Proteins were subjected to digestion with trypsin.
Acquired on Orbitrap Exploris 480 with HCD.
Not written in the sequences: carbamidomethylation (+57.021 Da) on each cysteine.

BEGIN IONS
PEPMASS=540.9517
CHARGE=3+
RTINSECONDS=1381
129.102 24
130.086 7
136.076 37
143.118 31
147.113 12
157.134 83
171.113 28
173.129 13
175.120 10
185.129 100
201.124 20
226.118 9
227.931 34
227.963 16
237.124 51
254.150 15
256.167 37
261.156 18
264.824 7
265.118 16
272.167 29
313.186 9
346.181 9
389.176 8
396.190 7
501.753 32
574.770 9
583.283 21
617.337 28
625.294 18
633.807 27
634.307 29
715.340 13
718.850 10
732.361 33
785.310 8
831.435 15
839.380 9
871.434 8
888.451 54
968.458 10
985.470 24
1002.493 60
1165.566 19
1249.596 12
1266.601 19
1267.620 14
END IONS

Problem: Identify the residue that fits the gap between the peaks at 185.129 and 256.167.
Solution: Observed difference: 71.038. Matching residue: alanine (A). Residue mass: 71.037.

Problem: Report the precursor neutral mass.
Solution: Mass (neutral) 1619.833 Da, computed as (m/z − 1.00728) × 3.

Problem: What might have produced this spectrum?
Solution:
- LAAVTYNGVDNNKNK (prob. 0.99)

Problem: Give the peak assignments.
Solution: 185.129 -> b2, 157.134 -> a2, 1002.493 -> y9, 888.451 -> y8, 237.124 -> internal TY-CO, 136.076 -> imm(Y), 256.167 -> b3, 732.361 -> y6, 501.753 -> y9²⁺, 143.118 -> internal AV-CO, 634.307 -> y11²⁺ iso1, 617.337 -> y5, 171.113 -> internal AV, 633.807 -> y11²⁺, 985.470 -> y9-NH3, 129.102 -> y1-H2O, 583.283 -> y10²⁺, 201.124 -> internal VT, 1165.566 -> y10, 1266.601 -> y11, 261.156 -> y2, 625.294 -> y11-NH3²⁺, 265.118 -> internal TY, 831.435 -> y7, 173.129 -> internal VT-CO, 715.340 -> y6-NH3, 1249.596 -> y11-NH3, 147.113 -> y1, 574.770 -> y10-NH3²⁺, 871.434 -> y8-NH3, 130.086 -> y1-NH3

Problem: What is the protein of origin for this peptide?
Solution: Septin-7 (Septin7, O55131, Mus musculus), residues 313 to 327 (shared; other genes: 2).

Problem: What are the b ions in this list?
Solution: b2 and b3.